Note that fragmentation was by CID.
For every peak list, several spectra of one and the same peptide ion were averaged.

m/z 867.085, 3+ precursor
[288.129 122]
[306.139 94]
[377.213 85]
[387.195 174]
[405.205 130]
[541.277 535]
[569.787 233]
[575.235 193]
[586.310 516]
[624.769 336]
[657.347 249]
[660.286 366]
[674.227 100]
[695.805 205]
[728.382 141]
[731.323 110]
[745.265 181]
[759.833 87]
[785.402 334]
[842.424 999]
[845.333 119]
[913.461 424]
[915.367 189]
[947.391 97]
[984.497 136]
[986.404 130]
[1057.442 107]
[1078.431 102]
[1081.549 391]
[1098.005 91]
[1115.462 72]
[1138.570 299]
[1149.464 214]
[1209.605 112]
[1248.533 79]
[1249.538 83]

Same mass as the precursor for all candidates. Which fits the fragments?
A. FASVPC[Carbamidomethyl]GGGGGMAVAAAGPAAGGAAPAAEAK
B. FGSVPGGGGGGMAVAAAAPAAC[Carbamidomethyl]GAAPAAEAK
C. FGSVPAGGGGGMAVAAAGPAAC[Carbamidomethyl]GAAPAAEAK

A. The b and y ions that match come to 19 for A, 4 for B and 4 for C.

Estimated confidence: high, 99%
Peak annotations:
ion	m/z
y10	842.424
y13^2+	541.277
y6	586.310
y11	913.461
y13	1081.549
y9	785.402
y14	1138.570
y7	657.347
y14^2+	569.787
b13	1149.464
b4-18	387.195
y8	728.382
y12	984.497
b4	405.205
b3-18	288.129
y15	1209.605
b12	1078.431
b11	947.391
b3	306.139
y27^2+	1098.005
a4	377.213
b14 13C	1249.538
b14	1248.533